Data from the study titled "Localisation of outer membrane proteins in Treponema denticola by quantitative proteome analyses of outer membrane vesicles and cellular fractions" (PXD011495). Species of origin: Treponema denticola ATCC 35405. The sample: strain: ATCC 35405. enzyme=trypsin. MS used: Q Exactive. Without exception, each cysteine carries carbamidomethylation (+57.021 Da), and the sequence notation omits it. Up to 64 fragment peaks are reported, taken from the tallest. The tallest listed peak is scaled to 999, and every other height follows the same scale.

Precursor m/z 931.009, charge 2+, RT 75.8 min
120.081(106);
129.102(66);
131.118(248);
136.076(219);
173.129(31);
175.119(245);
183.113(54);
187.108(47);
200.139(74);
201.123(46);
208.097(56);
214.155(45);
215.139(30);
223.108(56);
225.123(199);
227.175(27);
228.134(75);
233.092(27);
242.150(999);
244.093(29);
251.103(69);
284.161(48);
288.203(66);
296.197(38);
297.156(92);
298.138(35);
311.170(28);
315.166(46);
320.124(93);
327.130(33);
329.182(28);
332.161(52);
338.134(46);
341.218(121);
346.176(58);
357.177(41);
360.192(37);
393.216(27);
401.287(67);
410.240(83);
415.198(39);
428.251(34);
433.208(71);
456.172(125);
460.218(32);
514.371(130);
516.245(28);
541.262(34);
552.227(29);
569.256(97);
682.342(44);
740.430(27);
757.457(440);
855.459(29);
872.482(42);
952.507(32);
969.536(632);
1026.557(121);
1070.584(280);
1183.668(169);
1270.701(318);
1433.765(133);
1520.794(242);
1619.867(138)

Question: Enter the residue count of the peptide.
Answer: 16 residues.

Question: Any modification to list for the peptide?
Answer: No modification to report.

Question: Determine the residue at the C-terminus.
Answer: Arginine (R).

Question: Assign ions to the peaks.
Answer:
175.119  y1 +R
288.203  y2 +I
401.287  y3 +I
514.371  y4 +I
757.457  y6 +NE
872.482  y7 +D
969.536  y8 +P
1070.584  y9 +T
1183.668  y10 +L
1270.701  y11 +S
1433.765  y12 +Y
1520.794  y13 +S
1619.867  y14 +V
242.150  b2 +IQ
341.218  b3 +V
428.251  b4 +S
740.430  y6-NH3
855.459  y7-NH3
952.507  y8-NH3
225.123  b2-NH3
410.240  b4-H2O
214.155  a2
173.129  internal SL-CO
183.113  internal SL-H2O
187.108  internal VS
200.139  internal QV-CO
201.123  internal SL
215.139  internal LT
223.108  internal SY-CO
227.175  internal II
228.134  internal QV
233.092  internal SY-H2O
244.093  internal NE
251.103  internal SY
297.156  internal QVS-H2O
315.166  internal QVS
320.124  internal SYS-H2O
327.130  internal PDN
338.134  internal SYS
357.177  internal NEI
456.172  internal PDNE
569.256  internal PDNEI
682.342  internal PDNEII
136.076  Y immonium

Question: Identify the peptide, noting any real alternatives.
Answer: IQVSYSLTPDNEIIIR - firm